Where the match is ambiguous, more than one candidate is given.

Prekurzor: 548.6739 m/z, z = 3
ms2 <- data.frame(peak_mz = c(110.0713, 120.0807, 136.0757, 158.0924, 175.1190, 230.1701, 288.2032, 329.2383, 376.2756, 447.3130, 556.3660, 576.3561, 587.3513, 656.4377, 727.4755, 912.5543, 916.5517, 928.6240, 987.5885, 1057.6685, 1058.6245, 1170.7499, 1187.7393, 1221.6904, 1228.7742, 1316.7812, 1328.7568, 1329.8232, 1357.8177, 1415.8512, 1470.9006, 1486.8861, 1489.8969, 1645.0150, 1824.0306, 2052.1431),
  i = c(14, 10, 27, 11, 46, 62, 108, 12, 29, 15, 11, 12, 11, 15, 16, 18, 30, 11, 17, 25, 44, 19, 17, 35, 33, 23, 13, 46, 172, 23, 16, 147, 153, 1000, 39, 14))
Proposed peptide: (tmt)-VEIK(tmt)ELGELR
Assignment confidence: 0.90
Calculated monoisotopic mass: 1643.0024 Da
Matched intensity: 13%
Bonds covered: 6 of 9
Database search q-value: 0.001
Organism: Homo sapiens
Labelled peaks: y1-NH3 = 158.0924, y1 = 175.1190, tag ion = 230.1701, y2 = 288.2032, b1 = 329.2383, y5 = 587.3513, b4 = 928.6240, b5 = 1057.6685, b6 = 1170.7499

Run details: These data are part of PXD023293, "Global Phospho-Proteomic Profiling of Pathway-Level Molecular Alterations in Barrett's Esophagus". Taxon: Homo sapiens. Sample conditions: material: esophageal biopsy; multiplexed: Barrett's esophagus, paired adjacent normal and non-Barrett's control biopsies. Digestion protease: trypsin. Data were collected on Q Exactive HF-X. Note that fragments of known charge are reported as if singly charged.